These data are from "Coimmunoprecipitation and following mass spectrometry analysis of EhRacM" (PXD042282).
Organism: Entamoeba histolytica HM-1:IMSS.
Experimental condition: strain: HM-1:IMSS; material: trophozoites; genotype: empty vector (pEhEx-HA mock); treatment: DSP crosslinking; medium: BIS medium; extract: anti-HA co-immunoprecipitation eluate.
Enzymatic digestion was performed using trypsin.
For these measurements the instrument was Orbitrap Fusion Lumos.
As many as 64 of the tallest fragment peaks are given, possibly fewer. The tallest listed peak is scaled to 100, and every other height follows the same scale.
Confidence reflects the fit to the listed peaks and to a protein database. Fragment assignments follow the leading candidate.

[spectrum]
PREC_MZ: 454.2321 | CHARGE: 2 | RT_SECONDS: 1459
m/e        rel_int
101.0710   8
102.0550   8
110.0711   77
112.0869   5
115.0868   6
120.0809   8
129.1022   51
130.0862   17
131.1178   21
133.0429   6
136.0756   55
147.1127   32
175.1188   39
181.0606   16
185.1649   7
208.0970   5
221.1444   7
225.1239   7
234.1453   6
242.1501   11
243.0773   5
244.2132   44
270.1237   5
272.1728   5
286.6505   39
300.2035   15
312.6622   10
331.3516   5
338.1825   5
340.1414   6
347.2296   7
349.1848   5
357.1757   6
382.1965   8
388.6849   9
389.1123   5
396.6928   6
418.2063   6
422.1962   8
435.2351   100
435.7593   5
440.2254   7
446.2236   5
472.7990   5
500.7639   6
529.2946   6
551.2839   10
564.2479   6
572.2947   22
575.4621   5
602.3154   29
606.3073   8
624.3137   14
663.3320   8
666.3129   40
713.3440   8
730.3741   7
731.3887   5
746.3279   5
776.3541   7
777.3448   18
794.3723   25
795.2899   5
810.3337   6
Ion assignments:
101.07	imm(Q)
129.10	y(1)-H2O
130.09	y(1)-NH3
147.11	y(1)
225.12	b(2)-NH3
242.15	b(2)
347.23	y(3)
357.18	b(3)
388.68	y(7)-H2O(2+)
551.28	y(5)
602.32	y(6)-CH4SO
666.31	y(6)
730.37	y(7)-CH4SO
776.35	y(7)-H2O
777.34	y(7)-NH3
794.37	y(7)
ID: IQDGM(+15.99)SLK, probability 0.99
Elemental formula: C37H66N10O14S
Theoretical neutral mass: 906.4481 Da
Error: +1.7 ppm
Cleavages seen: 5 of 7
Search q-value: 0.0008
From protein: Multidrug resistance protein 1 (MDR1, P16875)
Neutral mass: 906.450 Da